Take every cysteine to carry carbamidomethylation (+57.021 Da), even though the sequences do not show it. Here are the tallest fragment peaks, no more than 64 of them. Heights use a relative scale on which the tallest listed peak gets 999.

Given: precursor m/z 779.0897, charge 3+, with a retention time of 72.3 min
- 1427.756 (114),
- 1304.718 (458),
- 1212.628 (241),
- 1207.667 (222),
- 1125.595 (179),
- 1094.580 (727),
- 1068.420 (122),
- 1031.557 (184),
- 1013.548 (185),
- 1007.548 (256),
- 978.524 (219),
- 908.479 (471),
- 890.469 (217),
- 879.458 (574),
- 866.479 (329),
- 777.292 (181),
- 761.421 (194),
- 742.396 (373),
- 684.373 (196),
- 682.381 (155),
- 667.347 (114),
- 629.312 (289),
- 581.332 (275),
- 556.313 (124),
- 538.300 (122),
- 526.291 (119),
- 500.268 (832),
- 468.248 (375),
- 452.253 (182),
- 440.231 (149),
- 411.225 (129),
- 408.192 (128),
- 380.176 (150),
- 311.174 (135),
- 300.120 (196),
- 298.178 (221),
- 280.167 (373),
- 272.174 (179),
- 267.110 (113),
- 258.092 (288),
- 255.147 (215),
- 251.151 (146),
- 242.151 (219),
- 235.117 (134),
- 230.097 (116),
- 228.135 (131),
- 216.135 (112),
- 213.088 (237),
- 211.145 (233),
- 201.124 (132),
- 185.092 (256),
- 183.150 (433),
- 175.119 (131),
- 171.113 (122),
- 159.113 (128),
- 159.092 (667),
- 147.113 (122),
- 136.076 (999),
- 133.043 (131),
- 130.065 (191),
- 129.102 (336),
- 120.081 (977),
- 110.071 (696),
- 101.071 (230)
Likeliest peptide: LQGGLSQLSFPLSVEPTLGTYK
Confidence: 99%
PTMs: none; Chemical formula: C107H171N25O33; Calculated monoisotopic mass: 2334.2471 Da; Matched intensity: 54%; Cleavages seen: 13 of 21; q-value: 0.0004; Organism: Zalophus californianus; Neutral mass: 2334.247 Da
Peaks accounted for:
m/z 101.071: imm Q
m/z 120.081: imm F
m/z 129.102: y1-H2O
m/z 136.076: imm Y
m/z 147.113: y1
m/z 171.113: internal-GL
m/z 183.150: internal-PL-CO
m/z 201.124: internal-LS
m/z 211.145: internal-PL
m/z 228.135: internal-GGL
m/z 242.151: b2
m/z 280.167: internal-PLS-H2O
m/z 298.178: internal-PLS
m/z 411.225: y3
m/z 452.253: b5-NH3
m/z 468.248: y4
m/z 526.291: internal-PLSVE
m/z 538.300: b6-H2O
m/z 556.313: b6
m/z 581.332: y5
m/z 667.347: b7-NH3
m/z 682.381: y6
m/z 684.373: b7
m/z 761.421: y7-H2O
m/z 866.479: b9-H2O
m/z 908.479: y8
m/z 1007.548: y9
m/z 1013.548: b10-H2O
m/z 1031.557: b10
m/z 1094.580: y10
m/z 1207.667: y11
m/z 1304.718: y12
Probable co-eluting peptide: DPSPCYGYQWLSAEHEEADHTAHLVFSLSKSFVHLEPMPR (6+, m/z 778.86): y1 175.119, b2 213.088, y2 272.174, b3 300.120, y4 500.268, y5 629.312, y6 742.396, b7 777.292, y7 879.458, y8 978.524, b9 1068.420, y9 1125.595, y10 1212.628, y12 1427.756

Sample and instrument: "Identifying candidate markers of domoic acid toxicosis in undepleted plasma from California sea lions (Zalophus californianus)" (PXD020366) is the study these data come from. In terms of species, the sample is from Zalophus californianus. Sample conditions: material: plasma, undepleted. Peptides were produced with trypsin as the protease. Acquired on Orbitrap Fusion Lumos.